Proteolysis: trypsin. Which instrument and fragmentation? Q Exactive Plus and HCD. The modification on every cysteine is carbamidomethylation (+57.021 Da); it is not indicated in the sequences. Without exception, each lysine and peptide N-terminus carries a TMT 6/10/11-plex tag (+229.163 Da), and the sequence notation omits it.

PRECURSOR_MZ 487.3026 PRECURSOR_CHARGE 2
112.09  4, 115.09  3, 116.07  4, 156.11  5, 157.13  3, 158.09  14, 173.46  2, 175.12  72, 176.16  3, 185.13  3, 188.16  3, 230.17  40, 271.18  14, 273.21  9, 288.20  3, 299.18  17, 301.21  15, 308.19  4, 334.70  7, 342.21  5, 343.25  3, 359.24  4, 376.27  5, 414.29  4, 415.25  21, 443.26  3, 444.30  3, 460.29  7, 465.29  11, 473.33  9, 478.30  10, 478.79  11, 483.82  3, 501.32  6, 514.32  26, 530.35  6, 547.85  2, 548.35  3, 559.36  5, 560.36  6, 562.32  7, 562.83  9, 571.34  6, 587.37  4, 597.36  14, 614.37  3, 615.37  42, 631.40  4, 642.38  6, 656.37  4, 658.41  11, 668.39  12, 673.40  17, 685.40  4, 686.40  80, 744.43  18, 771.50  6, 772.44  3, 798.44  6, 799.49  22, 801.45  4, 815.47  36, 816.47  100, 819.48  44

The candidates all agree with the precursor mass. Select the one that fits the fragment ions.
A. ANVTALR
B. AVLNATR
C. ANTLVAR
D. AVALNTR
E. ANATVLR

A, i.e. ANVTALR. b and y ions matched: 12 for A, 4 for B, 6 for C, 4 for D and 8 for E.

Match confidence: 99%
Marked peaks: 112.09 (R-17 immonium), 157.13 (int. AL-28), 158.09 (y1-17), 175.12 (y1), 185.13 (int. AL), 230.17 (cleaved tag), 271.18 (y2-17), 273.21 (a1), 288.20 (y2), 301.21 (b1), 342.21 (y3-17), 359.24 (y3), 415.25 (b2), 443.26 (y4-17), 460.29 (y4), 478.30 (prec-18^2), 478.79 (prec-17^2), 514.32 (b3), 559.36 (y5), 587.37 (a4), 597.36 (b4-18), 615.37 (b4), 656.37 (y6-17), 658.41 (a5), 668.39 (b5-18), 673.40 (y6), 686.40 (b5), 771.50 (a6), 799.49 (b6)